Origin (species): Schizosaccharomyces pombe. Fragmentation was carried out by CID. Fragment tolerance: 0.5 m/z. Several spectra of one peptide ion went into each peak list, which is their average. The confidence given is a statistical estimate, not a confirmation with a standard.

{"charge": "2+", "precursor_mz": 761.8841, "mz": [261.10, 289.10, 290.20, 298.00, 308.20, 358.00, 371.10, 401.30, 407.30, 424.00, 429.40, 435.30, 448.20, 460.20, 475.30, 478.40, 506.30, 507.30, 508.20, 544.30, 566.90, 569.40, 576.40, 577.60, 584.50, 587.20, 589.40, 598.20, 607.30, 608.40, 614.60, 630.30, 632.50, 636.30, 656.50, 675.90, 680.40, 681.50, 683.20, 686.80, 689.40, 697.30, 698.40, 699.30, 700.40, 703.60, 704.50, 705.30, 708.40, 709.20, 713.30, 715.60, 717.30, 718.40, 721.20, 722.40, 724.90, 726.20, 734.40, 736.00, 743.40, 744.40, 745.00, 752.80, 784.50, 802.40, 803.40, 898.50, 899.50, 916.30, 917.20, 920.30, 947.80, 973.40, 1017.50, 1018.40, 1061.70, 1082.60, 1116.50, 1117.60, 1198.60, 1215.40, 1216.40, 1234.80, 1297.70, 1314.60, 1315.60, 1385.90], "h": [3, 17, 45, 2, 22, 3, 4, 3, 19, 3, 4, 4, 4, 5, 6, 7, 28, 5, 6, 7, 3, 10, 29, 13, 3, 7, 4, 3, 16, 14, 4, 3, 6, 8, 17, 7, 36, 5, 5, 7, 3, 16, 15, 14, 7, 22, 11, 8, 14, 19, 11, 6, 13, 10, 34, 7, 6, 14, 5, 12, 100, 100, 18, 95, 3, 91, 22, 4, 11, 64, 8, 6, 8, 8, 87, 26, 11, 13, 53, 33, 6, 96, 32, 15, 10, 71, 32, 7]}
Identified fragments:
mz,ion
289.10,y2
475.30,y4
576.40,y5
802.40,y7
916.30,y8
1017.50,y9
1116.50,y10
1215.40,y11
1314.60,y12
308.20,b3
407.30,b4
506.30,b5
607.30,b6
721.20,b7
1234.80,b12
784.50,y7-H2O
898.50,y8-H2O
1198.60,y11-NH3
1297.70,y12-NH3
290.20,b3-H2O
589.40,b6-H2O
478.40,a5
752.80,prec-H2O^2
507.30,b5 13C
577.60,y5 13C
803.40,y7 13C
917.20,y8 13C
1018.40,y9 13C
1117.60,y10 13C
1216.40,y11 13C
1315.60,y12 13C
Hits:
1. HAVVVTNPETGENR [high, 99%]
Mods: none
Monoisotopic mass: 1521.7536 Da
Stretches of unproven order: H1-A2, P8-E9, G11-E12, N13-R14